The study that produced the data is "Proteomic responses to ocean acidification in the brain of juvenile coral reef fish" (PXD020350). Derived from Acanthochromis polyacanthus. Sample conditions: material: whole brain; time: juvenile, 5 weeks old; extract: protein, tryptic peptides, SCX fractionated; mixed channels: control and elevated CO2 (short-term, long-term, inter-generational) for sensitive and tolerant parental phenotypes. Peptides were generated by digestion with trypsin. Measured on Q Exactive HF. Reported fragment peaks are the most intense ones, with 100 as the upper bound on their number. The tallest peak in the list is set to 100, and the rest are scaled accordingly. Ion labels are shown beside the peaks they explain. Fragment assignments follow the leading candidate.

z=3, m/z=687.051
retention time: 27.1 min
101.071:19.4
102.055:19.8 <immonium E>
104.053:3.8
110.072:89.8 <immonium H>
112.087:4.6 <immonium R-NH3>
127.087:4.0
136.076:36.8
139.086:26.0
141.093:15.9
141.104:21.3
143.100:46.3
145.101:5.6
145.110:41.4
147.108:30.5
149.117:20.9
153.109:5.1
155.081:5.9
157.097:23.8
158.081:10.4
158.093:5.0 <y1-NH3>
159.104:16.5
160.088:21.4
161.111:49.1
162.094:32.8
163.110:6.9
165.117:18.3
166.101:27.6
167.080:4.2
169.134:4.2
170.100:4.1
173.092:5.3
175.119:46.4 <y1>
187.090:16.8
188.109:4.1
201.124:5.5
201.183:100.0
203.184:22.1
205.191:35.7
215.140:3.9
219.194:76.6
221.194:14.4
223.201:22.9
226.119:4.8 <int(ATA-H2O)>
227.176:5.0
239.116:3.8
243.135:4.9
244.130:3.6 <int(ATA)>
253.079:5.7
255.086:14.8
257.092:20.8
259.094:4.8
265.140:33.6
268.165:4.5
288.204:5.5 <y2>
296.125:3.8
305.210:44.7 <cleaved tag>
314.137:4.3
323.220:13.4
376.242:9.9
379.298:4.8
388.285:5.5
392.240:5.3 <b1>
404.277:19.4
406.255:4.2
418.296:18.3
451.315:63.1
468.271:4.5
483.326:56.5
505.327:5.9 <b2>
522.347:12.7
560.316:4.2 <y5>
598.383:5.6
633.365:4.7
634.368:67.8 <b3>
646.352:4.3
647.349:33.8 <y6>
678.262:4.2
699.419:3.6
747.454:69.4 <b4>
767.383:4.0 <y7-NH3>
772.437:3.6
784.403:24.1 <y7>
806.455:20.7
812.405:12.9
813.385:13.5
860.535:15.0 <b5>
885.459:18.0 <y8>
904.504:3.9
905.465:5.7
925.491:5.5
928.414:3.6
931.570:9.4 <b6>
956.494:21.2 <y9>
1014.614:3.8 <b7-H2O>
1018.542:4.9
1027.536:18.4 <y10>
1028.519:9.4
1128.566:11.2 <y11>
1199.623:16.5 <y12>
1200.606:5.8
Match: (+304.21)-SLEIIATAATHSNSAIR - 99%
Mods: an iTRAQ 8-plex tag on the N-terminus
Molecular formula: C81[13C]7H151N26[15N]O29
Monoisotopic mass: 2058.1376 Da
Bond coverage: 14 of 16
Measured neutral mass: 2058.131 Da
Order not shown by the fragments: N13-A15